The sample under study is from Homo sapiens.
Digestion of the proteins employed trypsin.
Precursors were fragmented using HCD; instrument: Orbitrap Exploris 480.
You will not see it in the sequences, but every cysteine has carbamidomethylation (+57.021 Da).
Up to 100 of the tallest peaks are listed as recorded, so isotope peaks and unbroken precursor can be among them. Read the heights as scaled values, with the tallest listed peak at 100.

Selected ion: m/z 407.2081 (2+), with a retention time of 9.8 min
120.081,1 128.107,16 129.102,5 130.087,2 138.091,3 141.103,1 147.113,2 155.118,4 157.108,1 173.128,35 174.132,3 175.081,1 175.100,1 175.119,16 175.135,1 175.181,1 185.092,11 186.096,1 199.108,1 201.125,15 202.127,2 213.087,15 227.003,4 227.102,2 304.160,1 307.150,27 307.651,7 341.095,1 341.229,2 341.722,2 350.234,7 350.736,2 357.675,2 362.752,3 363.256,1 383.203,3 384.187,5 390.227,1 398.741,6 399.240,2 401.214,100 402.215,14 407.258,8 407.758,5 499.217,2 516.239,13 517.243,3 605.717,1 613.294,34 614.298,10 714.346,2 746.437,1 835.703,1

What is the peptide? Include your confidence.
VTPDPER, probability 0.99

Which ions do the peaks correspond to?
175.119 = y(1), 304.160 = y(2), 401.214 = y(3), 516.239 = y(4), 613.294 = y(5), 307.150 = y(5) 2+, 714.346 = y(6), 357.675 = y(6) 2+, 201.125 = b(2), 157.108 = y(1)-H2O, 383.203 = y(3)-H2O, 384.187 = y(3)-NH3, 499.217 = y(4)-NH3, 173.128 = a(2), 185.092 = int(PD-CO), 199.108 = int(TP), 213.087 = int(PD), 227.102 = int(PE), 174.132 = a(2) isotope, 186.096 = int(PD-CO) isotope, 202.127 = b(2) isotope, 307.651 = y(5) 2+ isotope, 402.215 = y(3) isotope, 517.243 = y(4) isotope, 614.298 = y(5) isotope

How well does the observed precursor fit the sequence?
Theoretical m/z 407.2087; mass error -1.5 ppm.